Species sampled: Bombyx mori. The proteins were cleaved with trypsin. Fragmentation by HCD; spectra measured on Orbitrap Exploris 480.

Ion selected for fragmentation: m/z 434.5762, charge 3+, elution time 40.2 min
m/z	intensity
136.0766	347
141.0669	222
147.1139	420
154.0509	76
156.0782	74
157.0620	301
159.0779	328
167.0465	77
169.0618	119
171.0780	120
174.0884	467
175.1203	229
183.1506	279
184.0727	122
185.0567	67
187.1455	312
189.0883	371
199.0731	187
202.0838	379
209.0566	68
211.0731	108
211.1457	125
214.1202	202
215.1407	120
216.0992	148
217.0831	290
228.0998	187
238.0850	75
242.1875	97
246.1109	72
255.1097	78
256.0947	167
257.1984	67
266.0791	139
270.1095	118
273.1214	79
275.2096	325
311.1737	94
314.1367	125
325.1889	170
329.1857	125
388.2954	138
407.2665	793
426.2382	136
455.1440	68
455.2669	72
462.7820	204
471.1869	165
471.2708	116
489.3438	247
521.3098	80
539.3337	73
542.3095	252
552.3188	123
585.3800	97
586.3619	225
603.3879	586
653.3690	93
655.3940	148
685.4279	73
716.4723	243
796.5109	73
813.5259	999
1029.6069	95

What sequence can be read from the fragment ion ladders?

A neutral mass of 1300.707 Da follows from the precursor at m/z 434.5762 with charge 3+.

We read the y series from the C-terminus, starting from water plus a proton (19.018):
y1 147.1139: +128.0961 = K
y2 275.2096: +128.0957 = K
y3 388.2954: +113.0858 = L/I
y4 489.3438: +101.0484 = T
y5 603.3879: +114.0441 = N
y6 716.4723: +113.0844 = L/I
y7 813.5259: +97.0536 = P
y9 1029.6069: +216.0810 = possibly D + T, or E + S (order not shown)
MH+ minus the last y ion: 272.11 = an unassigned stretch

b fragments, read from the N-terminus, starting with one proton (1.007):
b2 202.0838: +201.0765 = possibly N + S (order not shown)
b3 273.1214: +71.0376 = A

These steps get as far as (201.0765 Da)A(216.0810 Da)PLNTLKK, leaving the gaps open. I and L are not distinguished.

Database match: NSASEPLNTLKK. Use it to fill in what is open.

201.0765 Da is NS, whose residues add up to 201.075.
216.0810 Da is SE, whose residues add up to 216.075.
Calculated mass 1300.699 Da; observed 1300.707 Da.

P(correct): 99%
Marked peaks: 147.1139 y1 +K, 275.2096 y2 +K, 388.2954 y3 +L, 489.3438 y4 +T, 603.3879 y5 +N, 716.4723 y6 +L, 813.5259 y7 +P, 407.2665 y7++, 1029.6069 y9 +SE, 202.0838 b2 +NS, 273.1214 b3 +A, 257.1984 y2-H2O, 585.3800 y5-H2O, 586.3619 y5-NH3, 462.7820 y8-H2O++, 542.3095 y10-NH3++, 184.0727 b2-H2O, 185.0567 b2-NH3, 255.1097 b3-H2O, 256.0947 b3-NH3, 471.1869 b5-H2O, 174.0884 a2, 141.0669 internal SA-H2O, 159.0779 internal SA, 183.1506 internal PL-CO, 187.1455 internal TL-CO, 189.0883 internal SE-CO, 199.0731 internal SE-H2O, 211.1457 internal PL, 215.1407 internal TL, 216.0992 internal NT, 217.0831 internal SE, 228.0998 internal SAS-H2O, 242.1875 internal LK, 246.1109 internal SAS, 311.1737 internal LNT-H2O, 314.1367 internal SEP, 325.1889 internal PLN, 329.1857 internal LNT, 426.2382 internal PLNT